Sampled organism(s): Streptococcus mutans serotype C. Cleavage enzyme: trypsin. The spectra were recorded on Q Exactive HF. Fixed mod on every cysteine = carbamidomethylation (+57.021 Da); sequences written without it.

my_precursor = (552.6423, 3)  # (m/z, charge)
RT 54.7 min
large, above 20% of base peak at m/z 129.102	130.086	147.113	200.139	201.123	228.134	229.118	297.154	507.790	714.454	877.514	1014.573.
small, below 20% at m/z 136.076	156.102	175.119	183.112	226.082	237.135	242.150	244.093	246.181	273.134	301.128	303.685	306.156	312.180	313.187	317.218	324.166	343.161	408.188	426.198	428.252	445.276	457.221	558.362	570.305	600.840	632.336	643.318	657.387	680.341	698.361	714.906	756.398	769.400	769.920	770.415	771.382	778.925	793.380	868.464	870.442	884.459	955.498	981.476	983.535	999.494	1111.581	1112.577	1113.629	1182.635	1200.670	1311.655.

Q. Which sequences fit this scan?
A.
1) VENLSVHYGVIQAVK (0.99)

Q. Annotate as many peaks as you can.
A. 147.11 y(1) | 246.18 y(2) | 317.22 y(3) | 445.28 y(4) | 558.36 y(5) | 714.45 y(7) | 877.51 y(8) | 1014.57 y(9) | 507.79 y(9)(2+) | 1200.67 y(11) | 600.84 y(11)(2+) | 657.39 y(12)(2+) | 778.93 y(14)(2+) | 229.12 b(2) | 343.16 b(3) | 999.49 b(9) | 129.10 y(1)-18 | 130.09 y(1)-17 | 428.25 y(4)-17 | 769.92 y(14)-18(2+) | 770.42 y(14)-17(2+) | 981.48 b(9)-18 | 201.12 a(2) | 200.14 NL-28 internal | 226.08 EN-18 internal | 228.13 NL internal | 237.14 VH internal | 242.15 IQ internal | 244.09 EN internal | 273.13 HY-28 internal | 301.13 HY internal | 306.16 SVH-18 internal | 313.19 IQA internal | 324.17 SVH internal | 457.22 VHYG internal | 136.08 Imm-Y

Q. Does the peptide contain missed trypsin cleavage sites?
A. There are none.

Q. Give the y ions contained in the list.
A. y1, y2, y3, y4, y5, y7, y8, y9, y11, y12 and y14.

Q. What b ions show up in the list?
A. b2, b3 and b9.

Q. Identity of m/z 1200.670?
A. Ion: y(11). m/z: 1200.670. Corresponds to the last 11 residues (SVHYGVIQAVK), charge 1+.